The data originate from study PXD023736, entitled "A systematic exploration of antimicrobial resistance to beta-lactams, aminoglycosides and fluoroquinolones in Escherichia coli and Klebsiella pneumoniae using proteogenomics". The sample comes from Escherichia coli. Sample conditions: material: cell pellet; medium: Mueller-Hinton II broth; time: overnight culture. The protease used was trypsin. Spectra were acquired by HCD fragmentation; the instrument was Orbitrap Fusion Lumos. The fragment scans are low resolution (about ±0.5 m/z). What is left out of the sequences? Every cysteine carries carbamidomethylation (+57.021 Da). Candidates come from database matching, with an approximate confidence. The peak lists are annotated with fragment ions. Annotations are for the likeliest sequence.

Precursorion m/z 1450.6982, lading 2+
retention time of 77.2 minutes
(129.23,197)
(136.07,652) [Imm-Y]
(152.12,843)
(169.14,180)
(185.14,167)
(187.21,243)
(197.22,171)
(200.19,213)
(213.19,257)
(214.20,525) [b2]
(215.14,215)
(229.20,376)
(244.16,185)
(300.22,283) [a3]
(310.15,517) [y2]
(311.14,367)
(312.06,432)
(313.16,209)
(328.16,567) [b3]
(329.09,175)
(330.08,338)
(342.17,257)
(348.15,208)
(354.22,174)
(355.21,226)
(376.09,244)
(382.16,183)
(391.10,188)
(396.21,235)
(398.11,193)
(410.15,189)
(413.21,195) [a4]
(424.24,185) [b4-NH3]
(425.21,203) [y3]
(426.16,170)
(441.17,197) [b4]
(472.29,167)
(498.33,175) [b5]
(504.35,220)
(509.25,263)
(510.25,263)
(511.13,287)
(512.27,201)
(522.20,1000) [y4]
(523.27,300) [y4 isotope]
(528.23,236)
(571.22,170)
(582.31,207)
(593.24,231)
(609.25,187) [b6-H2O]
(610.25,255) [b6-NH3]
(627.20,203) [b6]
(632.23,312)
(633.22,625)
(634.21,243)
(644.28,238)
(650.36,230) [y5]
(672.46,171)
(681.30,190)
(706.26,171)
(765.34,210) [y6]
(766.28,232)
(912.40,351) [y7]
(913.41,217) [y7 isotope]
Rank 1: VNNIGEIAAAGADM(ox)FVAGSAIFDQPDYK (90%)
Modified residues: oxidation on M14; Formula: C128H194N32O43S; Theoretical neutral mass: 2899.3698 Da; Mass error: +4.1 ppm; Matched intensity: 36%; Protein's organism: Escherichia coli; Precursor neutral mass: 2899.382 Da; Order not shown by the fragments: V1-N2, I7-I21, Y27-K28